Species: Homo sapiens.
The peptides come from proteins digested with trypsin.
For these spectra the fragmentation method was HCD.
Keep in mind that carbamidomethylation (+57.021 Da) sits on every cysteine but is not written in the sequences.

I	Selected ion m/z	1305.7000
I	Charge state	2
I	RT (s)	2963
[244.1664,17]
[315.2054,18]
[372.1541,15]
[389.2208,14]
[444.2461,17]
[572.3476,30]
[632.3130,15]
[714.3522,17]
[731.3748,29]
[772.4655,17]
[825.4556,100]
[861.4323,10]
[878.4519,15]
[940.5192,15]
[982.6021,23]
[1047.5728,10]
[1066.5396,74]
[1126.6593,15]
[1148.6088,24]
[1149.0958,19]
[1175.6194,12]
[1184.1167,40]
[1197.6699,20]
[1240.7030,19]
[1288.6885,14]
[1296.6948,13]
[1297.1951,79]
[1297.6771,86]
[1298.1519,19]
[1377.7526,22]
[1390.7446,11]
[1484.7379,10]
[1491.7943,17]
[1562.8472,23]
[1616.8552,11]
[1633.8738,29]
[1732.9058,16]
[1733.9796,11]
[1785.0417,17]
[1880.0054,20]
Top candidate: FIQENVFVAANHNGSPLSIKEAPK - confident
Mods: none
Theoretical neutral mass: 2609.3602 Da
Explained intensity: 61%
Bond coverage: 17 of 23
Protein's organism: Homo sapiens
Stretches of unproven order: F1-I2, E4-N5, G14-S15, P16-L17, S18-I19, P23-K24
Ions assigned:
mz,ion
244.1664,y2
315.2054,y3
372.1541,internal-QEN
389.2208,b3
444.2461,y4
572.3476,y5
632.3130,b5
714.3522,b6-NH3
731.3748,b6
772.4655,y7
861.4323,b7-NH3
878.4519,b7
940.5192,y18^2
982.6021,y9
1126.6593,y11
1148.6088,b21^2
1175.6194,y22^2
1184.1167,b22^2
1240.7030,y12
1296.6948,p-H2O^2
1297.1951,p-NH3^2
1377.7526,y13
1484.7379,b13
1491.7943,y14
1562.8472,y15
1616.8552,y16-NH3
1633.8738,y16
1732.9058,y17
1880.0054,y18